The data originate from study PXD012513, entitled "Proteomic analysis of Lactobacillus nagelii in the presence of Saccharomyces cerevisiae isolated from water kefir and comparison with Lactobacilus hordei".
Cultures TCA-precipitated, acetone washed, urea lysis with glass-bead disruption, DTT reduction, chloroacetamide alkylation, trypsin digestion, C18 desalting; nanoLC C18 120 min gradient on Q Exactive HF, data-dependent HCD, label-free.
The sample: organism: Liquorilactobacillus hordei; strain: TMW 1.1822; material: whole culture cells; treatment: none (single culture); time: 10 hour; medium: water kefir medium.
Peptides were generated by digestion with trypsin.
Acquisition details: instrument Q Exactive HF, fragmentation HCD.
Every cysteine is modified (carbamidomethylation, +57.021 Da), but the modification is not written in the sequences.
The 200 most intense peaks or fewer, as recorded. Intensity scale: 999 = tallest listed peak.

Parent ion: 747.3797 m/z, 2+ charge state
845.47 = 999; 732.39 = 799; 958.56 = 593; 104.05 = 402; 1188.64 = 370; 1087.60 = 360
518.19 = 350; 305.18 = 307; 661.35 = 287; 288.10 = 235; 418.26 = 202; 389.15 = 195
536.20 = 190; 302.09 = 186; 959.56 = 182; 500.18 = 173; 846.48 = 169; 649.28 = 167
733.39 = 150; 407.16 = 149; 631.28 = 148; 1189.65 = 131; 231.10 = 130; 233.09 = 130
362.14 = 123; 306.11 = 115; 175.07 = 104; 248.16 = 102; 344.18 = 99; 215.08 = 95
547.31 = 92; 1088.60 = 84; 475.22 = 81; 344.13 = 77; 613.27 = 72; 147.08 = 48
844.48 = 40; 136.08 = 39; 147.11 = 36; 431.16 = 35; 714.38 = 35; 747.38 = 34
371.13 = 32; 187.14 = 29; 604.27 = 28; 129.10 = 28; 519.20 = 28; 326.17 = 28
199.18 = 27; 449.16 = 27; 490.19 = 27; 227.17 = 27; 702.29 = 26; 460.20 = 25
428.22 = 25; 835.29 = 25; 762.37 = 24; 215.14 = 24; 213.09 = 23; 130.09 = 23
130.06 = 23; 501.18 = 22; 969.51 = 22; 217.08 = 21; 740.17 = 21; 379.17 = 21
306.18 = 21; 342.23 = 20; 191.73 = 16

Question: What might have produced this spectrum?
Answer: SSMTEILANELGTK (prob. 0.99)

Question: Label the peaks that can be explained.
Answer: 147.11 -> y(1) +K | 248.16 -> y(2) +T | 305.18 -> y(3) +G | 418.26 -> y(4) +L | 547.31 -> y(5) +E | 661.35 -> y(6) +N | 732.39 -> y(7) +A | 845.47 -> y(8) +L | 958.56 -> y(9) +I | 1087.60 -> y(10) +E | 1188.64 -> y(11) +T | 175.07 -> b(2) +SS | 306.11 -> b(3) +M | 407.16 -> b(4) +T | 536.20 -> b(5) +E | 649.28 -> b(6) +I | 762.37 -> b(7) +L | 129.10 -> y(1)-H2O | 130.09 -> y(1)-NH3 | 714.38 -> y(7)-H2O | 288.10 -> b(3)-H2O | 389.15 -> b(4)-H2O | 518.19 -> b(5)-H2O | 631.28 -> b(6)-H2O | 147.08 -> a(2) | 379.17 -> a(4) | 747.38 -> precursor²⁺ | 199.18 -> int(IL-CO) | 213.09 -> int(TE-H2O) | 215.08 -> int(MT-H2O) | 227.17 -> int(IL) | 231.10 -> int(TE) | 233.09 -> int(MT) | 326.17 -> int(TEI-H2O) | 344.13 -> int(MTE-H2O) | 344.18 -> int(TEI) | 362.14 -> int(MTE) | 428.22 -> int(LANE) | 475.22 -> int(MTEI) | 104.05 -> imm(M) | 519.20 -> b(5)-H2O+i | 733.39 -> y(7)+i | 846.48 -> y(8)+i | 959.56 -> y(9)+i | 1088.60 -> y(10)+i | 1189.65 -> y(11)+i